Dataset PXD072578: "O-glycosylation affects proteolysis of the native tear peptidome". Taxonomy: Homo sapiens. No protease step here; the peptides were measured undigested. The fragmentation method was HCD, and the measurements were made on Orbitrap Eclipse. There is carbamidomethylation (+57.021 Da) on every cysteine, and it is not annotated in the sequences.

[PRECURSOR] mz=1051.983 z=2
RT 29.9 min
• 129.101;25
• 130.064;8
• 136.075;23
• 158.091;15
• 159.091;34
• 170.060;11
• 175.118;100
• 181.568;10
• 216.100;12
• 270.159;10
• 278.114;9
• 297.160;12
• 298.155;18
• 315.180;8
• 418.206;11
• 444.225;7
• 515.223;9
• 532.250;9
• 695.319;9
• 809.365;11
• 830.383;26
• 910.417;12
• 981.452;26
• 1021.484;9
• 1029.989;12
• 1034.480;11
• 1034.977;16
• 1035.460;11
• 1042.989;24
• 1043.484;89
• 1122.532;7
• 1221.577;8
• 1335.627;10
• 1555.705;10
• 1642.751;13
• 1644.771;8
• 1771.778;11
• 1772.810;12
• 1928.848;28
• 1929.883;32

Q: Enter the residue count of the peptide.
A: 18 residues.

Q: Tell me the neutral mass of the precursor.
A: Take the m/z, subtract 1.00728, multiply what remains by 2, and you get 2101.951 Da.

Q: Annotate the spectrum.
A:
ion	m/z
y1+	175.12
y4+	418.21
y5+	532.25
y6+	695.32
y7+	809.37
y8+	910.42
y9+	981.45
y15++	830.38
b2+	315.18
b3+	444.23
b9+	1122.53
b17+	1928.85
y1-NH3+	158.09
y5-NH3+	515.22
y11-NH3+	1221.58
y12-NH3+	1335.63
y14-NH3+	1555.71
y15-NH3+	1642.75
y16-NH3+	1771.78
b2-NH3+	298.16
precursor-H2O++	1042.99
precursor-NH3++	1043.48
int NT	216.10
int YN	278.11
imm(Y)	136.08
imm(W)	159.09

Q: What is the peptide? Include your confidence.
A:
- KWESGYNTRATNYNAGDR (99%)